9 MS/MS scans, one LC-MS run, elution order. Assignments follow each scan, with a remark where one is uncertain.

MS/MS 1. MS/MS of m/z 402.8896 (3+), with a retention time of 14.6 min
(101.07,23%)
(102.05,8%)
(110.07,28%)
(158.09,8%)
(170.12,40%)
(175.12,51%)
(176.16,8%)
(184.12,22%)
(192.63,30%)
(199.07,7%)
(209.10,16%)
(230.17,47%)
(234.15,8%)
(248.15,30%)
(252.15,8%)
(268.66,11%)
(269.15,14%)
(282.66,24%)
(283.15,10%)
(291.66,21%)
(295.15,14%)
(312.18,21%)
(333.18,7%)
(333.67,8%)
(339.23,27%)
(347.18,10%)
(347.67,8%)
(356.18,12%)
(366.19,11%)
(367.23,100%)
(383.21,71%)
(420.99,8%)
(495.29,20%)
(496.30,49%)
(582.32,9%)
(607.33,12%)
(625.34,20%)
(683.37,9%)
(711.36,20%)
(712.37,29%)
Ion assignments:
  175.12 y1 +R
  312.18 y2 +H
  383.21 y3 +A
  496.30 y4 +I
  625.34 y5 +E
  712.37 y6 +S
  367.23 b1 +(tmt)-H
  184.12 b1²⁺
  495.29 b2 +Q
  248.15 b2²⁺
  582.32 b3 +S
  291.66 b3²⁺
  711.36 b4 +E
  356.18 b4²⁺
  158.09 y1-NH3
  295.15 y2-NH3
  366.19 y3-NH3
  607.33 y5-H2O
  282.66 b3-H2O²⁺
  283.15 b3-NH3²⁺
  347.18 b4-H2O²⁺
  347.67 b4-NH3²⁺
  339.23 a1
  683.37 a4
  209.10 int. AH
  101.07 immonium Q
  102.05 immonium E
  110.07 immonium H
  230.17 cleaved tag
Peptide call: (tmt)-HQSEIAHR (almost certain)
PTMs: a TMT 6/10/11-plex tag on the N-terminus
Formula: C48[13C]4H84N17[15N]O15
Calculated mass: 1205.6468 Da
Bond coverage: 7 of 7
Termini: one end was not made by the enzyme

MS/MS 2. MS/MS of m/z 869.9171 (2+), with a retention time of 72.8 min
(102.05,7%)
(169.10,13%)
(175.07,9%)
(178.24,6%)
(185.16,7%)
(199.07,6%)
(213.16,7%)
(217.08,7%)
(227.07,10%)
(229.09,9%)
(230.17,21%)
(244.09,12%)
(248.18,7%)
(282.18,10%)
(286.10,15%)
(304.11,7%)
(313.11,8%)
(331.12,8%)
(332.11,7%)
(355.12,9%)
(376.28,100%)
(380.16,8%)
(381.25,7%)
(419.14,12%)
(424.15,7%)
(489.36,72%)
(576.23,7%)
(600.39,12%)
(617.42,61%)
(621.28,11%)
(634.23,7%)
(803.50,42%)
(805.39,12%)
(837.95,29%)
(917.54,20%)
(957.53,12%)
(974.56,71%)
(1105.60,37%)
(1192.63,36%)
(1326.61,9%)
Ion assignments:
  376.28 y1 +K(tmt)
  489.36 y2 +I
  617.42 y3 +Q
  803.50 y4 +W
  917.54 y5 +N
  974.56 y6 +G
  1105.60 y7 +M
  1192.63 y8 +S
  175.07 b2 +SS
  304.11 b3 +E
  419.14 b4 +D
  634.23 b6 +QS
  600.39 y3-NH3
  957.53 y6-NH3
  286.10 b3-H2O
  199.07 int. SE-H2O
  217.08 int. SE
  244.09 int. DQ
  313.11 int. DQS-H2O
  331.12 int. DQS
  332.11 int. SED
  102.05 immonium E
  230.17 cleaved tag
Peptide call: SSEDQSMGNWQIK(tmt) (almost certain)
PTMs: a TMT 6/10/11-plex tag on K13
Formula: C70[13C]4H116N19[15N]O26S
Calculated mass: 1737.8195 Da
Bond coverage: 11 of 12

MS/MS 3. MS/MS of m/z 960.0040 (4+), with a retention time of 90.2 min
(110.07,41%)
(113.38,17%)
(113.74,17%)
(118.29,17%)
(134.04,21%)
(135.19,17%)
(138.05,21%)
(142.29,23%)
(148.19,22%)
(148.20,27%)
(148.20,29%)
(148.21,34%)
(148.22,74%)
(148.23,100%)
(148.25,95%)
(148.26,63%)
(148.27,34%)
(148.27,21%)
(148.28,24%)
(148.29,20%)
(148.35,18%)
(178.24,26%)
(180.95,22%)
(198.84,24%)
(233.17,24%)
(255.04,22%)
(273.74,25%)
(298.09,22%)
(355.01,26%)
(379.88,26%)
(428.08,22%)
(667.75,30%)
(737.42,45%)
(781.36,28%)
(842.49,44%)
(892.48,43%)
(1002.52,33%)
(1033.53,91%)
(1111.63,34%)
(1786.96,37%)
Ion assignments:
  1033.53 y7
  1002.52 b7
  737.42 b9²⁺ +NK(tmt)
  842.49 b11²⁺ +PL
  1111.63 b16²⁺
  892.48 b20³⁺
  110.07 immonium H
Peptide call: (tmt)-SQTVLEN(deam)NK(tmt)PLPEALQGQHMEPSEEQSK(tmt) (less likely)

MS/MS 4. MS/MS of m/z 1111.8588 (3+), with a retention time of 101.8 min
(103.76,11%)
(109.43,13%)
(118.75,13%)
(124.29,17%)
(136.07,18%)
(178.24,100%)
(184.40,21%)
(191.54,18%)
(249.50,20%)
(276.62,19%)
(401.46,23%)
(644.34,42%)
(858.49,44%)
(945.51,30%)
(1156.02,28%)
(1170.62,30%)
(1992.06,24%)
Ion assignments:
  858.49 y6
  945.51 y7 +S
  1170.62 y10 +PGA
  644.34 b4
  136.07 immonium Y
Peptide call: (tmt)-LGEDPYYTEN(deam)GGGQGYSSGPGASPEAQGK(tmt) isolated at M+1 (about even)

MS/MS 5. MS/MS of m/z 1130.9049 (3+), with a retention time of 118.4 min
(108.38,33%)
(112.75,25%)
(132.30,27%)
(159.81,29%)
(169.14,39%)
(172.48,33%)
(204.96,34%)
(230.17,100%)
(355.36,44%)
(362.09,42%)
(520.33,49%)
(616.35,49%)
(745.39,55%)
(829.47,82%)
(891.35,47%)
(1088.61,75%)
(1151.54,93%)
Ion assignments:
  520.33 y3 +GSK(tmt)
  1088.61 y9
  829.47 y12²⁺ +PK(tmt)D
  616.35 b4
  745.39 b5 +E
  1151.54 b16²⁺
  230.17 cleaved tag
Peptide call: (tmt)-GEVTEMFSYEESNPK(tmt)DPAAVTEGSK(tmt) isolated at M+1 (about even)

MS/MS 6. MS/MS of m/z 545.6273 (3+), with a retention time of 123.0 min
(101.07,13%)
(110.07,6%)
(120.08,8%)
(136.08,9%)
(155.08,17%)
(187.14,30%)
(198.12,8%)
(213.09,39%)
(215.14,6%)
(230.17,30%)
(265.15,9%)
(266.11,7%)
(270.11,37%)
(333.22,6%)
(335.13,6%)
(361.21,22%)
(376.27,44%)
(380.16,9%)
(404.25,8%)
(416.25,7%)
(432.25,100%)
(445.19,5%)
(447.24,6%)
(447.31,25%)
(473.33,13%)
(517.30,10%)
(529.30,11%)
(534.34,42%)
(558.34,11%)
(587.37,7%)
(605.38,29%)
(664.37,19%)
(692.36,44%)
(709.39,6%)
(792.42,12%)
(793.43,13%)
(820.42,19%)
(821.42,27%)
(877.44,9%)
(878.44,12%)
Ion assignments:
  376.27 y1 +K(tmt)
  447.31 y2 +A
  534.34 y3 +S
  605.38 y4 +A
  215.14 b2 +TI
  445.19 b4 +DD
  587.37 y4-H2O
  187.14 a2
  230.17 cleaved tag
Peptide call: TIDDLEETLASAK(tmt) (almost certain)
PTMs: a TMT 6/10/11-plex tag on K13
Formula: C67[13C]4H120N15[15N]O27
Calculated mass: 1633.8613 Da
Bond coverage: 6 of 12

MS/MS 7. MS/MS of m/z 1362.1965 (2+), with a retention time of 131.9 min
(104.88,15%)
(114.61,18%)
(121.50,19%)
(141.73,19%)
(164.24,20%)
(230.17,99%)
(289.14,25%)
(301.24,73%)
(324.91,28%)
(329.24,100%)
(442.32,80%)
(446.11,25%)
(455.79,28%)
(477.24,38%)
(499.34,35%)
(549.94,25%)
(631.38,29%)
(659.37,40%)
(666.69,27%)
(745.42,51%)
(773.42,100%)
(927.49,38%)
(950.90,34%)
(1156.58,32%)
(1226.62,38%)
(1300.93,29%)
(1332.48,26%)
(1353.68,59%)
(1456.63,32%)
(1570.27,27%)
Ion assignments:
  477.24 y5
  1353.68 y13
  329.24 b1 +(tmt)-V
  442.32 b2 +L
  499.34 b3 +G
  659.37 b4 +C(cam)
  773.42 b5 +N
  927.49 b7 +PG
  301.24 a1
  631.38 a4
  745.42 a5
  230.17 cleaved tag
Peptide call: (tmt)-VLGC(cam)NPGPMTLQGTNTYLVGTGSR isolated at M+1 (highly likely)
PTMs: a TMT 6/10/11-plex tag on the N-terminus and carbamidomethylation on C4
Formula: C113[13C]4H193N32[15N]O37S2
Calculated mass: 2721.3781 Da
Bond coverage: 8 of 23

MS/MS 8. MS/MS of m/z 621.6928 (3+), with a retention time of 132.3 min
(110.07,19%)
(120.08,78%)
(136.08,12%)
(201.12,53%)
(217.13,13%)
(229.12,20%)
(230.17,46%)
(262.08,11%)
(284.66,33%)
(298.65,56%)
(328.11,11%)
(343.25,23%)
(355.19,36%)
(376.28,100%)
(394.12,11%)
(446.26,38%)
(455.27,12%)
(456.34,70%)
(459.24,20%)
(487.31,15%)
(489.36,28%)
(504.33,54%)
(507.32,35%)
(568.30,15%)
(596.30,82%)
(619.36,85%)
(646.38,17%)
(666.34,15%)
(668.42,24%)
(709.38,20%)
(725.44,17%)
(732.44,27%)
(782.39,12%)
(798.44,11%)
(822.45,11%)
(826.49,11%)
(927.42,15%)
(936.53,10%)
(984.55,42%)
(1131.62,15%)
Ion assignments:
  376.28 y1 +K(tmt)
  504.33 y2 +Q
  619.36 y3 +N(deam)
  732.44 y4 +I
  936.53 y6 +GF
  343.25 b1 +(tmt)-L
  456.34 b2 +L
  668.42 b4 +PD
  725.44 b5 +G
  826.49 b6 +T
  984.55 b8 +TG
  1131.62 b9 +F
  487.31 y2-NH3
  201.12 int. IN(deam)-CO
  229.12 int. IN(deam)
  120.08 immonium F
  230.17 cleaved tag
Peptide call: (tmt)-LLPDGTTGFIN(deam)QK(tmt) (almost certain)
PTMs: a TMT 6/10/11-plex tag on the N-terminus, deamidation on N11 and a TMT 6/10/11-plex tag on K13
Formula: C79[13C]8H141N17[15N]2O25
Calculated mass: 1862.0555 Da
Bond coverage: 11 of 12

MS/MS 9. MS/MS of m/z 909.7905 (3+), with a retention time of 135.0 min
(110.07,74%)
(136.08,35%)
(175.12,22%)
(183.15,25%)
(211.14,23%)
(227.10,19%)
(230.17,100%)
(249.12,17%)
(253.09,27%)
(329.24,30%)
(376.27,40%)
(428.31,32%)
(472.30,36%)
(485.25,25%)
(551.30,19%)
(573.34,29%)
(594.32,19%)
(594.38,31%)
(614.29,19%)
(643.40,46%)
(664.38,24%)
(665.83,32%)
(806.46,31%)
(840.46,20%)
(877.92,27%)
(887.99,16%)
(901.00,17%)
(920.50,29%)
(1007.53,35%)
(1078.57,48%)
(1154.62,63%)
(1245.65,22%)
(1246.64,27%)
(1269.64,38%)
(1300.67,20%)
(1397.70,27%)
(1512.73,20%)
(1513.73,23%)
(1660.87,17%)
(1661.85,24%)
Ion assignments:
  175.12 y1 +R
  485.25 y3 +YF
  614.29 y4 +E
  840.46 y6 +LI
  1154.62 y9 +SNL
  1269.64 y10 +N(deam)
  1397.70 y11 +Q
  1512.73 y12 +D
  329.24 b1 +(tmt)-V
  428.31 b2 +V
  643.40 b4 +TN
  806.46 b5 +Y
  920.50 b6 +N
  1007.53 b7 +S
  1078.57 b8 +A
  665.83 b10²⁺ +HD
  253.09 int. HD
  110.07 immonium H
  136.08 immonium Y
  230.17 cleaved tag
  1513.73 y12 iso1
Peptide call: (tmt)-VVTNYNSAHDQN(deam)SNLLIEYFR (almost certain)
PTMs: a TMT 6/10/11-plex tag on the N-terminus and deamidation on N12
Formula: C118[13C]4H184N31[15N]O39
Calculated mass: 2726.3503 Da
Bond coverage: 15 of 20

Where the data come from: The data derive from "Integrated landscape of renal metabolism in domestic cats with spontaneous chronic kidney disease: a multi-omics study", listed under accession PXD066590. Organism(s): Felis catus. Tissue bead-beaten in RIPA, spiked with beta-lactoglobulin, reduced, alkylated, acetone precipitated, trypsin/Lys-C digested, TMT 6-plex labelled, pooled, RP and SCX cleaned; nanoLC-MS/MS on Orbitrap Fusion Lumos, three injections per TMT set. The digesting enzyme was trypsin. Measurements were performed with Orbitrap Fusion Lumos as the instrument.